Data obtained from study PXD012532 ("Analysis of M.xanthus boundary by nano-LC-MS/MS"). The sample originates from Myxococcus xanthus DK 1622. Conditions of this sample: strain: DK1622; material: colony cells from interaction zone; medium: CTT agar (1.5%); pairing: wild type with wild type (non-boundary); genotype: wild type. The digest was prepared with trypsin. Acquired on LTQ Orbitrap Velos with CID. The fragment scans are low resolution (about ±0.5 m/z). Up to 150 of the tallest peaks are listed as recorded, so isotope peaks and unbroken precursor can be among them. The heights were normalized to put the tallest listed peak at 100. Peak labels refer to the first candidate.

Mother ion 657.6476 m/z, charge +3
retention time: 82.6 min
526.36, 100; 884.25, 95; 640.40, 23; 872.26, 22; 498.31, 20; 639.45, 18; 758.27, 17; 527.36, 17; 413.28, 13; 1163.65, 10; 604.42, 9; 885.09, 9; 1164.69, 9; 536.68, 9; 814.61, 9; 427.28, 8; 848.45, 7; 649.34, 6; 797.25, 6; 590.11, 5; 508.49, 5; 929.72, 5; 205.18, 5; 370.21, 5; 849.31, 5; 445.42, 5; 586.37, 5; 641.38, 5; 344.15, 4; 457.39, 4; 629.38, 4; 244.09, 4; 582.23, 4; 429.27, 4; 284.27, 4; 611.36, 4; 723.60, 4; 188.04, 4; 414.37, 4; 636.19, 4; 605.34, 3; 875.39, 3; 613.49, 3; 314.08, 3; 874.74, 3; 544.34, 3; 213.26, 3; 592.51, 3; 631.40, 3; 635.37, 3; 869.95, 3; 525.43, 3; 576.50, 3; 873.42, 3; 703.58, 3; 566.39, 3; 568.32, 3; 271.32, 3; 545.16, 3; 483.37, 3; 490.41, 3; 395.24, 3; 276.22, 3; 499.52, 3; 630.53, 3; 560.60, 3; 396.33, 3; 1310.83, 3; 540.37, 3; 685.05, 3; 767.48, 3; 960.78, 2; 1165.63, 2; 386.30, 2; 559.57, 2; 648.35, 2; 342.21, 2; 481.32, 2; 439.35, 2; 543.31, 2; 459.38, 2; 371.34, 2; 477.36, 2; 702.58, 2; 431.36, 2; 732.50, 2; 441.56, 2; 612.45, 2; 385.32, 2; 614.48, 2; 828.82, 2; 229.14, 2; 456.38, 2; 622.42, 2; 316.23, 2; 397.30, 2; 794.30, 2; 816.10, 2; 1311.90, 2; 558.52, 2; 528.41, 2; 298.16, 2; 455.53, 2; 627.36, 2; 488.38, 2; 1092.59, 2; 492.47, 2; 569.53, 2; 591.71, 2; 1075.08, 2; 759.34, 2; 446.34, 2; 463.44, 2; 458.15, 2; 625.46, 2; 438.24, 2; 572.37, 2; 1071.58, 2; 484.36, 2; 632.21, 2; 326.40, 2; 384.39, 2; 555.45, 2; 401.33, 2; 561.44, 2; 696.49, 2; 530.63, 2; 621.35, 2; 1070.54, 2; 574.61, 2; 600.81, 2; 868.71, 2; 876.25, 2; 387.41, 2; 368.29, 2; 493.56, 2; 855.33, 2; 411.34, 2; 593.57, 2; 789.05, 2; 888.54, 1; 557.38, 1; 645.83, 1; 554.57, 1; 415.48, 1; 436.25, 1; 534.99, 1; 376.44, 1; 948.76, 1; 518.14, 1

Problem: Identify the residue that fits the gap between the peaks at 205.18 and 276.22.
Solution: The spacing comes out at 71.04. That corresponds to alanine (A), residue mass 71.04.

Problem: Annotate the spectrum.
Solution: 884.25 is b_16 2+, 872.26 is y_15 2+, 1163.65 is a_11, 604.42 is b_5, 814.61 is y_14 2+, 205.18 is y_1, 586.37 is b_5-H2O, 344.15 is b_3, 457.39 is b_4, 605.34 is b_5 isotope, 276.22 is y_2, 229.14 is b_2, 316.23 is a_3

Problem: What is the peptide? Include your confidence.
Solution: LDDIFPGHKPAPEDYAW
Conf.: 99%

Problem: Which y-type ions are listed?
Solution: y1, y2, y14 and y15.

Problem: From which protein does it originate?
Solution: Oxidoreductase aldo/keto reductase family (MXAN_0678, Q1DEH7), residues 307 to 323.